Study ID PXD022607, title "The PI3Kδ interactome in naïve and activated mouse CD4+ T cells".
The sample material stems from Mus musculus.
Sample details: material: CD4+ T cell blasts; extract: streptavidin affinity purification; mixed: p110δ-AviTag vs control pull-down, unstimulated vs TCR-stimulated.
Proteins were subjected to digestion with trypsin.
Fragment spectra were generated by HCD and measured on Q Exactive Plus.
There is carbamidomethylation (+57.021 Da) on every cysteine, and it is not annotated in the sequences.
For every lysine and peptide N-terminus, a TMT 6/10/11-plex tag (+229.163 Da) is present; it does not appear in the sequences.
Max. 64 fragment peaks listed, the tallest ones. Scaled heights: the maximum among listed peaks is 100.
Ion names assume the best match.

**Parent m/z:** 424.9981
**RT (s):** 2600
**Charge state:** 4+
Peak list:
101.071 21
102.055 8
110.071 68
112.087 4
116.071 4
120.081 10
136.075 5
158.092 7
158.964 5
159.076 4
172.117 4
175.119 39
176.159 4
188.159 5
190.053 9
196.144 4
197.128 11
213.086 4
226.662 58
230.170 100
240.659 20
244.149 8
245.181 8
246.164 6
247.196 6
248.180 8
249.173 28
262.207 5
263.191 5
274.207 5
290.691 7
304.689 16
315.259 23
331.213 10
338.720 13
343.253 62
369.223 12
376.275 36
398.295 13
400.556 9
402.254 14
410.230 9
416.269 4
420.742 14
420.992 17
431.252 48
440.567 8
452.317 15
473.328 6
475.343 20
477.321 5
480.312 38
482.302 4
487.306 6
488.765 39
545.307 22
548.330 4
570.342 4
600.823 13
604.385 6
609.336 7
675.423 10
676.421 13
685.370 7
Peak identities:
- 101.07: imm. Q
- 102.06: imm. E
- 110.07: imm. H
- 112.09: imm. R-NH3
- 158.09: y1-NH3
- 175.12: y1
- 230.17: whole tag
- 240.66: b2++
- 304.69: b3++
- 315.26: a1
- 331.21: y3++
- 343.25: b1
- 410.23: b5-NH3++
- 420.74: prec-NH3++++
- 420.99: prec-NH3++++ 13C
- 431.25: y5++
- 452.32: a2
- 480.31: b2
- 487.31: internal-EK
- 488.77: y6++
- 545.31: y7++
- 600.82: y8-NH3++
- 609.34: y8++
Call: LHQLDAEKER (confidence 99%)
Modified residues: only the fixed ones
Formula: C68[13C]8H127N19[15N]2O22
Calculated monoisotopic mass: 1695.9674 Da
Backbone bonds with an ion: 7 of 9
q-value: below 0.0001
From protein: Tripeptidyl-peptidase 2 (Tpp2, Q64514)
Taxon: Mus musculus
Observed mass: 1695.963 Da